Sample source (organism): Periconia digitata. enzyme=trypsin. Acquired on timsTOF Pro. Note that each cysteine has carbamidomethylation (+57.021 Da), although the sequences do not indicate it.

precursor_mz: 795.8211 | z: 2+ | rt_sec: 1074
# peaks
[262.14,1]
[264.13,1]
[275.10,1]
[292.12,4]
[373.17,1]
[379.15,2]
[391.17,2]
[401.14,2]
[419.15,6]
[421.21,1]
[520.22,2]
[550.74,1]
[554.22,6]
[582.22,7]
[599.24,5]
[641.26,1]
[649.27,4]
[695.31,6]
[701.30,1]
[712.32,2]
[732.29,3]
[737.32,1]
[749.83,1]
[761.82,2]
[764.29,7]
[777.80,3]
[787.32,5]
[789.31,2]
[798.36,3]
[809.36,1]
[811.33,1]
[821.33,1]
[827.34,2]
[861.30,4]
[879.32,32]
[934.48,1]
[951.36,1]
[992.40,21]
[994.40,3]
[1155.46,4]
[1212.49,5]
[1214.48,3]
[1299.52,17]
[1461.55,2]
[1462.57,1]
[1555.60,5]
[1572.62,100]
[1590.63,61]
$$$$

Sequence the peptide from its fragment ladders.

Converting the precursor at m/z 795.8211 (2+) to neutral mass gives 1589.628 Da.

y ions in order from the C-terminus, measured from water plus a proton (19.018):
y2 262.14: +243.12 = a gap (could be D + K, or R + S, in either order)
y4 520.22: +258.08 = tentatively E + E
y5 649.27: +129.05 = E
y6 764.29: +115.02 = D
y7 879.32: +115.03 = D
y8 992.40: +113.08 = L/I
y9 1155.46: +163.06 = Y
y10 1212.49: +57.03 = G
y11 1299.52: +87.03 = S
y12 1462.57: +163.05 = Y
Final y -> MH+: 128.06 = Q

Reading the b ions from the N-terminus, with a proton (1.007) as the start:
b2 292.12: +291.11 = a gap (could be Q + Y, in either order)
b3 379.15: +87.03 = S
b5 599.24: +220.09 = a gap (could be G + Y, in either order)
b6 712.32: +113.08 = L/I
b7 827.34: +115.02 = D

Result: QYSGYLDDE[gap 258.08][gap 243.12], incomplete where a mass is shown. L = Leu or Ile.

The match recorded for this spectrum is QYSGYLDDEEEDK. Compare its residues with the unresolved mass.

- EE: calculated 258.085, observed 258.08
- DK: calculated 243.122, observed 243.12
Calculated mass 1589.637 Da; observed 1589.628 Da.

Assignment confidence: high, 99%
Assignments: y2 (262.14), y4 (520.22), y5 (649.27), y6 (764.29), y7 (879.32), y8 (992.40), y9 (1155.46), y10 (1212.49), y11 (1299.52), y12 (1462.57), b2 (292.12), b3 (379.15), b5 (599.24), b6 (712.32), b7 (827.34), y3-H2O (373.17), y7-H2O (861.30), y11-H2O++ (641.26), b2-NH3 (275.10), b4-NH3 (419.15), b5-NH3 (582.22), b6-NH3 (695.31), a2 (264.13), p-NH3++ (787.32), p (1590.63)